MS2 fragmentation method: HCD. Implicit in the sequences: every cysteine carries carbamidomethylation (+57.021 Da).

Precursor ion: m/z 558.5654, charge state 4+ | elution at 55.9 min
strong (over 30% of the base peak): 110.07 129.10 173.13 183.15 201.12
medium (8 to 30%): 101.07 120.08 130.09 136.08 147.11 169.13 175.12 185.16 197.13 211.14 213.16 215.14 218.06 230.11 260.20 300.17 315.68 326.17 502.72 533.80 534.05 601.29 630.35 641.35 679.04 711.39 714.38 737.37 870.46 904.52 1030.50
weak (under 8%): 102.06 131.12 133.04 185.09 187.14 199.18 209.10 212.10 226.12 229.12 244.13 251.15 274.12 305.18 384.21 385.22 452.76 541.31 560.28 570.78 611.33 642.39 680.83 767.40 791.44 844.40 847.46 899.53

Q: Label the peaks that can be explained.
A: 147.11 -> y1 +K, 305.18 -> y3 +SA, 630.35 -> y6 +PVE, 315.68 -> y6²⁺, 767.40 -> y7 +H, 384.21 -> y7²⁺, 611.33 -> y11²⁺, 847.46 -> y15²⁺, 641.35 -> y17³⁺ +DI, 679.04 -> y18³⁺ +I, 711.39 -> y19³⁺ +P, 533.80 -> y19⁴⁺, 197.13 -> b2 +VP, 129.10 -> y1-H2O, 130.09 -> y1-NH3, 201.12 -> y2-NH3, 209.10 -> y4-NH3²⁺, 169.13 -> a2, 326.17 -> int PID, 101.07 -> imm(Q), 102.06 -> imm(E), 110.07 -> imm(H), 534.05 -> y19⁴⁺ iso1

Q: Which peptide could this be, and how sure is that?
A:
* VPIDIDKTKVQNIHPVESAK | 99%
Further peaks fit a co-eluting peptide: SLLTTQCGVISEHTK, 3+, precursor 558.62. Ions: 385.22 -> y3, 601.29 -> y5, 714.38 -> y6, 870.46 -> y8, 1030.50 -> y9